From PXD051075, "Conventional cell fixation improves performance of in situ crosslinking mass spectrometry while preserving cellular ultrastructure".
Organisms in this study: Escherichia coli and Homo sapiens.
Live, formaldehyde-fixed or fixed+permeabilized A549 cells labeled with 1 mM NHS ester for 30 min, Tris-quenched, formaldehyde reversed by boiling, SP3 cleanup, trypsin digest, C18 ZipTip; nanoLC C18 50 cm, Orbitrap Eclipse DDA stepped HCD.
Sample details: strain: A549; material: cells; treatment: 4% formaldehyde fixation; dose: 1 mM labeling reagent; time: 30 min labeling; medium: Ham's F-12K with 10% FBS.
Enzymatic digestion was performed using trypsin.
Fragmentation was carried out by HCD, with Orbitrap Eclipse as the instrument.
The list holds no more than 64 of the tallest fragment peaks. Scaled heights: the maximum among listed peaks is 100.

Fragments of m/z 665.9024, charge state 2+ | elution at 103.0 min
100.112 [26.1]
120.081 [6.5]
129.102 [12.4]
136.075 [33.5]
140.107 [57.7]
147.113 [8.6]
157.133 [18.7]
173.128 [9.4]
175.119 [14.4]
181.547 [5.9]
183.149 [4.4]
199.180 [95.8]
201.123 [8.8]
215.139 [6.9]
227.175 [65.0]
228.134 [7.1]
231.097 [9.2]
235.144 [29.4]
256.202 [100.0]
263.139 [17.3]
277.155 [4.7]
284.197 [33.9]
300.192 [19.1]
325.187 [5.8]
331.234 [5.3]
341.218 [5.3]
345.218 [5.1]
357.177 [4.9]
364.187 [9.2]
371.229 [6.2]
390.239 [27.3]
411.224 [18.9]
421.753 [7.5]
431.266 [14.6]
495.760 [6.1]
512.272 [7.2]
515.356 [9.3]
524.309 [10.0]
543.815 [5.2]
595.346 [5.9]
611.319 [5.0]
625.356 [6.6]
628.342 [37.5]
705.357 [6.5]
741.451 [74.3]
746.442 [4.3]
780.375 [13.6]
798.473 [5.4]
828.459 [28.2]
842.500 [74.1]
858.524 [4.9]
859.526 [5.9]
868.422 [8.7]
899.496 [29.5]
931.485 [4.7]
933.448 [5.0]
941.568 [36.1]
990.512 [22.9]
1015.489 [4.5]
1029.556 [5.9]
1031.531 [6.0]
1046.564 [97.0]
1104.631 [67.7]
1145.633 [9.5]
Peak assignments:
* 147.113 = y1
* 331.234 = y3
* 515.356 = y4
* 741.451 = y6
* 371.229 = y6 2+
* 842.500 = y7
* 421.753 = y7 2+
* 941.568 = y8
* 1104.631 = y9
* 227.175 = b2
* 390.239 = b3
* 129.102 = y1-H2O
* 201.123 = y2-NH3
* 543.815 = y9-H2O 2+
* 199.180 = a2
* 364.187 = YVT internal
* 411.224 = PEK(+56.03) internal
* 512.272 = TPEK(+56.03) internal
* 524.309 = PEK(+56.03)I internal
* 595.346 = PEK(+56.03)IA internal
* 136.075 = immonium Y
Matches:
#1 LIYVTPEK(+56.03)IAK [0.90]
Modified residues: propionylation on K8
Molecular formula: C64H107N13O17
Calculated monoisotopic mass: 1329.7908 Da
Error: -0.4 ppm
Share of listed intensity explained: 45%
Bonds covered: 7 of 10
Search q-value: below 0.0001
Source protein: ATP-dependent DNA helicase Q1 (RECQL, P46063)
Position in protein: 186-196
Species: Homo sapiens
Observed mass: 1329.790 Da
Residues the ladder does not order: P6-E7, I9-A10